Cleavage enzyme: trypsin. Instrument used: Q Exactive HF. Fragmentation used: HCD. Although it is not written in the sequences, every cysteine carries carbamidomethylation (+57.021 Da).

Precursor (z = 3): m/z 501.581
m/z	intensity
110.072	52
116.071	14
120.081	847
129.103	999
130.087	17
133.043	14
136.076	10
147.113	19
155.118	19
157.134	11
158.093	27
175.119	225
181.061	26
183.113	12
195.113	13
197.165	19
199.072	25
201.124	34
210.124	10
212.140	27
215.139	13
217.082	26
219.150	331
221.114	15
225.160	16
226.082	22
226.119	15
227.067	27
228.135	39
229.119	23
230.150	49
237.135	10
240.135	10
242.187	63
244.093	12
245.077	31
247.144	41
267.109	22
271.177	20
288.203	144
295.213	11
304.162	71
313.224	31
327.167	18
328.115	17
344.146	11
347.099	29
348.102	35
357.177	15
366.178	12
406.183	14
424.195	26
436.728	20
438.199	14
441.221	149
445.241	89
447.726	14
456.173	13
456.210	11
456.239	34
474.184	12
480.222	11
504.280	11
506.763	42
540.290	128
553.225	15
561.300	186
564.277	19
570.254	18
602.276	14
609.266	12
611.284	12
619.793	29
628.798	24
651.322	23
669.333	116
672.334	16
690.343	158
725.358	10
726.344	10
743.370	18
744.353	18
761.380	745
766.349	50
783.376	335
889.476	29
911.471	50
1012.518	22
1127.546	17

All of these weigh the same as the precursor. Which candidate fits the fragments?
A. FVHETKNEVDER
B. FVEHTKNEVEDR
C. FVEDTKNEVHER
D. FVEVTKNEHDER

Answer: C
The number of matched b and y ions is 4 for A, 5 for B, 15 for C and 6 for D.

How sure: almost certain, 99%
Interpreted peaks: 110.072 (Imm-H), 120.081 (Imm-F), 158.093 (y1-NH3), 175.119 (y1), 199.072 (int DT-H2O), 201.124 (int VE-CO), 212.140 (int TK-H2O), 217.082 (int DT), 219.150 (a2), 221.114 (y3²⁺), 226.082 (int NE-H2O), 227.067 (int ED-H2O), 229.119 (int VE), 230.150 (int TK), 237.135 (int VH), 244.093 (int NE), 245.077 (int ED), 247.144 (b2), 267.109 (int HE), 304.162 (y2), 344.146 (int VED), 366.178 (int EVH), 424.195 (y3-NH3), 441.221 (y3), 447.726 (y7-NH3²⁺), 456.239 (y7²⁺), 480.222 (int NEVH), 506.763 (y8²⁺), 540.290 (y4), 564.277 (y9²⁺), 619.793 (y10-H2O²⁺), 628.798 (y10²⁺), 651.322 (y5-H2O), 669.333 (y5), 766.349 (y6-NH3), 783.376 (y6), 911.471 (y7), 1012.518 (y8), 1127.546 (y9)